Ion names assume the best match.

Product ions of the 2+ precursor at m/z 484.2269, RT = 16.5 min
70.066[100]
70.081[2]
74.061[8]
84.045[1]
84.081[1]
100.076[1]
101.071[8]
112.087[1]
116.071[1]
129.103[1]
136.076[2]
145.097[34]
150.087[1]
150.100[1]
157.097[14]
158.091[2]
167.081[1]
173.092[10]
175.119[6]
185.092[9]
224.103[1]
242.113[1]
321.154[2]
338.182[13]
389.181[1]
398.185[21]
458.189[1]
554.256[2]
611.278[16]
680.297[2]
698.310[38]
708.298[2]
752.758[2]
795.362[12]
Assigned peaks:
- 175.12: y1
- 338.18: y2
- 554.26: y4
- 611.28: y5
- 698.31: y6
- 795.36: y7
- 398.19: y7^2+
- 173.09: b2
- 158.09: y1-NH3
- 321.15: y2-NH3
- 680.30: y6-H2O
- 389.18: y7-H2O^2+
- 74.06: a1
- 145.10: a2
- 157.10: int(PS-CO)
- 167.08: int(PS-H2O)
- 185.09: int(PS)
- 224.10: int(PSG-H2O)
- 242.11: int(PSG)
- 458.19: int(PSGSE)
- 70.07: imm. P
- 84.05: imm. E-H2O
- 112.09: imm. R-NH3
- 136.08: imm. Y
Peptide matches:
1) TAPSGSEYR (firm)
Calculated mass: 966.4407 Da | Mass error: -1.5 ppm | Share of listed intensity explained: 93% | Bonds covered: 6 of 8 | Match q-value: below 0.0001 | Protein: Pleiotropic regulator 1 (PLRG1, O43660) | Organism: Homo sapiens | Order taken from the database: T1-A2, S6-E7

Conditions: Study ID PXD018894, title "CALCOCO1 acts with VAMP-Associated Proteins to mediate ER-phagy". The sample under study is from Homo sapiens. GFP immunoprecipitation (µMACS), SDS-PAGE, in-gel reduction, alkylation and trypsin digestion, C18 tip cleanup; EASY-nLC1000 with 50 cm C18 EASY-Spray column, 50 min gradient; Q Exactive, data-dependent Top10. Recorded for this sample: strain: Flp-In T-REx HEK293; material: cell lysate; genotype: stable expression of EGFP-CALCOCO1; treatment: bait: EGFP-CALCOCO1; extract: GFP immunoprecipitate. Digestion enzyme: trypsin. Which instrument and fragmentation? Q Exactive and HCD.